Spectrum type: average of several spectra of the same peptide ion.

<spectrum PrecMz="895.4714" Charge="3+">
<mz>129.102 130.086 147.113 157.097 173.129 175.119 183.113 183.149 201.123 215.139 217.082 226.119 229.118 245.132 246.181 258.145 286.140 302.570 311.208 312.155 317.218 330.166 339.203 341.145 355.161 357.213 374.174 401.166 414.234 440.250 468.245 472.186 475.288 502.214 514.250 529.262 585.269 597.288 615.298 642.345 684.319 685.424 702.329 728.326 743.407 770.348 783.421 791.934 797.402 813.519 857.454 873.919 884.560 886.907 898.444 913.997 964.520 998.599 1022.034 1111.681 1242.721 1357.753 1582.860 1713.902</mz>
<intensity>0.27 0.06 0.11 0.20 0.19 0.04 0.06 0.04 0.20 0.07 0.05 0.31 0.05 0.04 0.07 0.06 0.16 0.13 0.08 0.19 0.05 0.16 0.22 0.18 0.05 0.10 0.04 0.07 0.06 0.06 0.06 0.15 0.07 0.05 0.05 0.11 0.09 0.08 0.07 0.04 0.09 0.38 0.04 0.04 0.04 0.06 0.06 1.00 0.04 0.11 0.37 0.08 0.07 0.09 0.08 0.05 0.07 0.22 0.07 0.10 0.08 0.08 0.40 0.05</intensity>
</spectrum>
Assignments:
m/z 147.113: y1
m/z 246.181: y2
m/z 317.218: y3
m/z 475.288: y5
m/z 685.424: y7
m/z 813.519: y8
m/z 884.560: y9
m/z 998.599: y10
m/z 1111.681: y11
m/z 1242.721: y12
m/z 1357.753: y13
m/z 743.407: y14²⁺
m/z 1582.860: y15
m/z 791.934: y15²⁺
m/z 1713.902: y16
m/z 857.454: y16²⁺
m/z 913.997: y17²⁺
m/z 964.520: y18²⁺
m/z 1022.034: y19²⁺
m/z 157.097: b1
m/z 357.213: b3
m/z 414.234: b4
m/z 529.262: b5
m/z 642.345: b6
m/z 130.086: y1-NH3
m/z 783.421: y15-NH3²⁺
m/z 226.119: b2-H2O
m/z 339.203: b3-H2O
m/z 129.102: a1
m/z 173.129: int. SL-CO
m/z 183.113: int. SL-H2O
m/z 201.123: int. SL
m/z 215.139: int. TL
m/z 217.082: int. DT
m/z 229.118: int. DL
m/z 245.132: int. LM
m/z 258.145: int. SLG
m/z 286.140: int. LGD
m/z 312.155: int. LDT-H2O
m/z 330.166: int. LDT
m/z 341.145: int. PQD
m/z 401.166: int. GDLD
m/z 440.250: int. PISAA
m/z 472.186: int. MPQD
m/z 585.269: int. PQDMI
Candidate peptides:
1) [+43.0058]-LSLGDLDTLMPQDMINAKPISAAVK: very high
Modified residues: carbamylation on the N-terminus | Chemical formula: C116H198N30O38S2 | Bond coverage: 21 of 24 | Protein's organism: Escherichia coli

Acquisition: Sample: Escherichia coli. Note that fragmentation was by HCD.